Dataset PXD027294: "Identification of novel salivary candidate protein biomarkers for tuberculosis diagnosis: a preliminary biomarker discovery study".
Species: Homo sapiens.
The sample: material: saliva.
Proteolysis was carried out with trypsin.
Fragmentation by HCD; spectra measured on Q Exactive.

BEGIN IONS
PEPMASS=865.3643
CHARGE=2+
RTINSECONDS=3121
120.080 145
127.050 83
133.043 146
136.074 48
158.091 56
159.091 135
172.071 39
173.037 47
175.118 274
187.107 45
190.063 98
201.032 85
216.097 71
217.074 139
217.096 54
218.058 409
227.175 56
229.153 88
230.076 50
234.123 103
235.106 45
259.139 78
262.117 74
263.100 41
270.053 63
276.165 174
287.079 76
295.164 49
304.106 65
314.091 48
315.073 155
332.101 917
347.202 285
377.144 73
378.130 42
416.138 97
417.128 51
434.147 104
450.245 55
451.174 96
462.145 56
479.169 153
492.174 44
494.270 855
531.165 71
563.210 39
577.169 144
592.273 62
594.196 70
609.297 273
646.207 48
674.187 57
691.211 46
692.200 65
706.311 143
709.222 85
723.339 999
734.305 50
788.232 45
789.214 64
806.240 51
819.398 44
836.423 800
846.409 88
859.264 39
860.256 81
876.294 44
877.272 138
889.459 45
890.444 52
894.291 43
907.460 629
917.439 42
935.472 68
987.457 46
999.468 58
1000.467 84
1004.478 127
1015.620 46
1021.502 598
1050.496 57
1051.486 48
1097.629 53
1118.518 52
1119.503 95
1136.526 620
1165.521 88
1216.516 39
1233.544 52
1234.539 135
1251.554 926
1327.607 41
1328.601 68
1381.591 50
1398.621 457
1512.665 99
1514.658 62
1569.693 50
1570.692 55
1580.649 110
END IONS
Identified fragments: 120.080 (immonium F), 133.043 (a1), 158.091 (y1-NH3), 172.071 (int GN), 175.118 (y1), 190.063 (a2), 218.058 (b2), 230.076 (int DN), 234.123 (int NF-CO), 235.106 (int FD-CO), 259.139 (y2-NH3), 262.117 (int NF), 263.100 (int FD), 276.165 (y2), 304.106 (a3), 314.091 (b3-H2O), 315.073 (b3-NH3), 332.101 (b3), 347.202 (y3), 377.144 (int NFD), 378.130 (int FDD), 416.138 (int DDNA), 451.174 (a4), 462.145 (b4-NH3), 479.169 (b4), 492.174 (int NFDD), 494.270 (y4), 577.169 (b5-NH3), 592.273 (y5-NH3), 594.196 (b5), 609.297 (y5), 691.211 (b6-H2O), 692.200 (b6-NH3), 706.311 (y6-NH3), 709.222 (b6), 723.339 (y6), 806.240 (b7-NH3), 819.398 (y7-NH3), 836.423 (y7), 876.294 (b8-H2O), 877.272 (b8-NH3), 907.460 (y8), 1004.478 (y9-NH3), 1021.502 (y9), 1118.518 (y10-H2O), 1119.503 (y10-NH3), 1136.526 (y10), 1233.544 (y11-H2O), 1234.539 (y11-NH3), 1251.554 (y11), 1381.591 (y12-NH3), 1398.621 (y12), 1512.665 (y13), 1569.693 (y14), 1570.692 (y14 isotope)
Assignment: C(+57.02)GNFDDNAINDFATR
Certainty: 99%
Runners-up: n/a
Modifications: carbamidomethylation on C1
Calculated mass: 1728.7162 Da
Backbone bonds with an ion: 14 of 14
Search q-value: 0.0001
From protein: Mucin-5B (MUC5B, Q9HC84)
Position in protein: 1026-1040
Taxon: Homo sapiens
Measured neutral mass: 1728.714 Da
Stretches of unproven order: none